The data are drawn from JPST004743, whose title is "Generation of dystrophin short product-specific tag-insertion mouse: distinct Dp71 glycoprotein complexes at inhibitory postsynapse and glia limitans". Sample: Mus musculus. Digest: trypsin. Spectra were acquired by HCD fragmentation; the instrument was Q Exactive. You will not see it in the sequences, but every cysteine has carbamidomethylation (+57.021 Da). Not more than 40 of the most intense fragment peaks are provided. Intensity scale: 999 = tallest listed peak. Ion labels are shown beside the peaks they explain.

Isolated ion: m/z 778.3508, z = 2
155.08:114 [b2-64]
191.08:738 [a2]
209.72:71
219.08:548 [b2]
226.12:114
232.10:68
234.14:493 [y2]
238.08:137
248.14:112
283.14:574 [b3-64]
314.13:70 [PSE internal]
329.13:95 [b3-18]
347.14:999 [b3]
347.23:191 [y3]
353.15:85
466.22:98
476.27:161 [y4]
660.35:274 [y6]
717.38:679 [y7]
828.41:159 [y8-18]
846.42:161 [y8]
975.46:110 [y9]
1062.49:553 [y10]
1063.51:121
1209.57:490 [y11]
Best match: M[Oxidation]AQFSEEGPSELSK
How sure: high
PTMs: oxidation on M1; Formula: C65H102N16O26S; Calculated monoisotopic mass: 1554.6872 Da; Precursor mass error: -0.1 ppm; Explained intensity: 89%; Bond coverage: 10 of 13; Source protein: Membrane-associated phosphatidylinositol transfer protein 2 (Pitpnm2, Q6ZPQ6); Residues: 257-270